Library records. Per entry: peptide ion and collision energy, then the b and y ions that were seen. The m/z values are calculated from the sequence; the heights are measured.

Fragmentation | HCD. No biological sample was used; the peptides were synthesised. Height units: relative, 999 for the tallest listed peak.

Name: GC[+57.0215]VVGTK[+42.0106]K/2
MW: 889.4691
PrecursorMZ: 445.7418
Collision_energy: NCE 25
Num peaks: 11
147.1128 30 y1
218.0594 709 b2
317.1278 440 b3
317.2183 60 y2
337.2158 30 y6(2+)
416.1962 60 b4
417.2311 60 y7(2+)
418.2660 60 y3
475.2875 659 y4
574.3559 999 y5
673.4243 749 y6

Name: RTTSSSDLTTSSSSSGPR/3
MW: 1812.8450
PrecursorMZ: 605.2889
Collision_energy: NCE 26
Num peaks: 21
329.1932 222 y3
368.1670 125 b7(2+)
416.2252 194 y4
424.7090 291 b8(2+)
433.2041 111 y9(2+)
475.2329 749 b9(2+)
483.7280 125 y10(2+)
503.2572 375 y5
533.2678 69 b5
569.2728 83 b11(2+)
590.2892 583 y6
677.3213 874 y7
728.3315 83 y15(2+)
735.3268 999 b7
764.3533 958 y8
829.3792 125 y17(2+)
848.4108 777 b8
865.4010 860 y9
949.4585 416 b9
966.4487 305 y10
1050.5062 153 b10

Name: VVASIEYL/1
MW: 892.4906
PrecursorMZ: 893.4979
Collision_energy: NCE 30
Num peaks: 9
132.1019 145 y1
199.1441 999 b2
270.1812 612 b3
295.1652 516 y2
357.2133 838 b4
424.2078 97 y3
470.2973 210 b5
599.3399 258 b6
762.4033 48 b7

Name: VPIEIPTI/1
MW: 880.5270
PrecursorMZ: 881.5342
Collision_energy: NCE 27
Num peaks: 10
197.1284 60 b2
233.1496 20 y2
310.2125 50 b3
330.2024 360 y3
439.2551 849 b4
443.2864 90 y4
552.3392 999 b5
649.3920 30 b6
750.4396 20 b7
782.4658 20 y7

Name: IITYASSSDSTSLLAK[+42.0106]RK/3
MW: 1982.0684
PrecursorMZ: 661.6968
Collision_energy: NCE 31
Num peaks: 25
147.1128 20 y1
227.1754 260 b2
303.2139 40 y2
328.2231 70 b3
473.3195 30 y3
523.3218 30 y9(2+)
544.3566 110 y4
580.8353 20 y10(2+)
624.3513 70 y11(2+)
657.4406 90 y5
667.8674 150 y12(2+)
711.3834 490 y13(2+)
746.9019 689 y14(2+)
770.5247 60 y6
828.4336 420 y15(2+)
857.5567 80 y7
878.9574 999 y16(2+)
935.4995 60 y17(2+)
958.6044 70 y8
1045.6365 120 y9
1160.6633 60 y10
1247.6954 80 y11
1334.7274 50 y12
1421.7594 70 y13
1492.7965 50 y14

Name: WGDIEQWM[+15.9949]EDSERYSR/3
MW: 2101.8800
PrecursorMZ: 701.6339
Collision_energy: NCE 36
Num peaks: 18
175.1190 534 y1
244.1080 209 b2
262.1510 116 y2
291.1613 93 y4(2+)
359.1350 743 b3
399.1987 999 y6(2+)
425.2143 418 y3
456.7121 279 y7(2+)
521.2334 256 y8(2+)
581.3154 232 y4
594.7511 325 y9(2+)
601.2617 70 b5
687.7908 279 y10(2+)
751.8201 349 y11(2+)
797.3900 674 y6
816.3414 372 y12(2+)
872.8834 256 y13(2+)
958.9076 558 y15(2+)

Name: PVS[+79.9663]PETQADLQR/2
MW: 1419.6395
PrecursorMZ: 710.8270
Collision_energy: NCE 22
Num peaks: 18
175.1190 60 y1
197.1284 180 b2
303.1775 60 y2
364.1268 749 b3
416.2616 220 y3
529.2673 70 y9(2+)
531.2885 100 y4
590.2222 140 b5
602.3256 160 y5
612.7665 170 y10(2+)
730.3842 190 y6
819.3284 40 b7
831.4319 210 y7
960.4745 40 y8
1005.3925 180 b9
1057.5272 999 y9
1224.5256 260 y10
1246.5352 30 b11

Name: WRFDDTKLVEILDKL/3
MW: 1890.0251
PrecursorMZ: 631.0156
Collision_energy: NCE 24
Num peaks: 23
132.1019 174 y1
260.1969 109 y2
375.2238 87 y3
475.2299 87 b7(2+)
488.3079 109 y4
531.7720 282 b8(2+)
535.8446 43 y9(2+)
581.3062 304 b9(2+)
586.3685 999 y10(2+)
601.3920 87 y5
605.2831 43 b4
643.8820 65 y11(2+)
645.8275 152 b10(2+)
702.3695 239 b11(2+)
720.3100 521 b5
730.4345 217 y6
758.9116 152 b12(2+)
816.4250 521 b13(2+)
821.3577 130 b6
829.5029 217 y7
880.4725 239 b14(2+)
942.5870 152 y8
949.4526 109 b7

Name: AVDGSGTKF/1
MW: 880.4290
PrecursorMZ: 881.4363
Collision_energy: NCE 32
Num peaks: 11
171.1128 140 b2
286.1397 90 b3
294.1812 619 y2
395.2289 200 y3
452.2504 210 y4
539.2824 220 y5
588.2624 190 b7
596.3038 719 y6
711.3308 999 y7
716.3574 200 b8
810.3992 100 y8

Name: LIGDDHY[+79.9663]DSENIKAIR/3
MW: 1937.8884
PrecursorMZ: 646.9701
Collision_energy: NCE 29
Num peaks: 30
175.1190 70 y1
227.1754 100 b2
244.1712 20 y4(2+)
284.1969 10 b3
288.2030 40 y2
300.7132 30 y5(2+)
357.7347 70 y6(2+)
359.2401 150 y3
399.2238 10 b4
422.2560 10 y7(2+)
465.7720 90 y8(2+)
487.3351 230 y4
523.2855 10 y9(2+)
600.4191 60 y5
644.8003 50 y10(2+)
651.3097 10 b6
670.2455 30 b11(2+)
713.3298 160 y11(2+)
714.4621 70 y6
770.8432 150 y12(2+)
828.3567 50 y13(2+)
843.5047 20 y7
856.8674 999 y14(2+)
913.4095 130 y15(2+)
930.5367 40 y8
1009.3663 20 b8
1045.5636 40 y9
1225.4409 20 b10
1288.5933 20 y10
1339.4838 20 b11